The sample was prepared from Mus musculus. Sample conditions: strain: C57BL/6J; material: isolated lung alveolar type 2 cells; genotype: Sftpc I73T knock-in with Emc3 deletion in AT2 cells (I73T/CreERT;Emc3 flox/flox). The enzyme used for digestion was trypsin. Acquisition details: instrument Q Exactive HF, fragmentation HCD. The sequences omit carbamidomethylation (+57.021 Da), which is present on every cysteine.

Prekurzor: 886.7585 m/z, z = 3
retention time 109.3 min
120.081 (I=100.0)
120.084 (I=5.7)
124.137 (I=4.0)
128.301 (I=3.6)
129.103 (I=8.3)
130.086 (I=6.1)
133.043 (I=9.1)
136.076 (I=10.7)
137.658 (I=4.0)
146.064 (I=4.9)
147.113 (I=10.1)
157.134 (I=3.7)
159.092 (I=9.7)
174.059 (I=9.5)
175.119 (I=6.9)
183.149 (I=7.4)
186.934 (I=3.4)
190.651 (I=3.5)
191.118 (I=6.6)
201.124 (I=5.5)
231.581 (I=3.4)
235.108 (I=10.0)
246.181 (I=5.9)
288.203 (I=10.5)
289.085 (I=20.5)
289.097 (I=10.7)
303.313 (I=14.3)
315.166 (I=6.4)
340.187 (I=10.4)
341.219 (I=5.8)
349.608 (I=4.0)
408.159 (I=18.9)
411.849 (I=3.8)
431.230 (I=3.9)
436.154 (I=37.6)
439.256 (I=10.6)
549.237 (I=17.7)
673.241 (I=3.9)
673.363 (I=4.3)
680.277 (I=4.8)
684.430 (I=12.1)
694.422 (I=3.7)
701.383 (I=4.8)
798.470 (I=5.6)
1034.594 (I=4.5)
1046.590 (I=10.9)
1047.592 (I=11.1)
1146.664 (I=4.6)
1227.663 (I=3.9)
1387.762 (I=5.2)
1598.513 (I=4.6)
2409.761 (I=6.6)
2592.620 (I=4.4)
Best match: (+42.01)-MDFLMSGVAACGACVFTNPLEVVK (fairly confident)
Modifications: acetylation on the N-terminus | Formula: C116H184N28O35S4 | Theoretical neutral mass: 2657.2362 Da | Mass error: +6.6 ppm | Explained intensity: 65% | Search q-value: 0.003 | Protein match: Solute carrier family 25 member 35 (Slc25a35, Q5SWT3) | Location: 1-24 | Protein's organism: Mus musculus
Fragment assignments:
120.081: imm(F)
129.103: y1-H2O
130.086: y1-NH3
133.043: imm(C(cam))
146.064: a1
147.113: y1
174.059: b1
246.181: y2
289.085: b2
289.097: int(ACG)
315.166: int(SGVA)
340.187: int(PLE)
408.159: a3
436.154: b3
439.256: int(PLEV)
549.237: b4
680.277: b5
684.430: y6
798.470: y7
1046.590: y9
1047.592: y9 M+1